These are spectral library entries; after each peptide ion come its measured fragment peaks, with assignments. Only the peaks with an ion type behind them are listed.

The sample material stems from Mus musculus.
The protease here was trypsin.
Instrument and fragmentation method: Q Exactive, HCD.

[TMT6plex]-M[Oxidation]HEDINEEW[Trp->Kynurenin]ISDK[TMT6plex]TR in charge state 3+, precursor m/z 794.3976
110.072 (3633) "H immonium"
175.119 (3359) "y1"
230.171 (10000) "tag ion"
317.216 (5610) "y3++"
379.671 (1665) "b4++"
450.266 (1863) "b2-CH4SO"
561.312 (1881) "y7-NH3++"
569.826 (978) "y7++"
579.308 (1255) "b3-CH4SO"
633.426 (2905) "y3"
634.347 (1113) "y8++"
694.336 (5371) "b4-CH4SO"
773.066 (3315) "prec-CH4SO+++"
773.400 (5566) "prec-CH4SO+++ isotope"
807.418 (1106) "b5-CH4SO"
812.432 (1842) "y11++"
835.485 (2186) "y5"
948.569 (1209) "y6"
1002.995 (1027) "y14++"
Posterior probability: 90%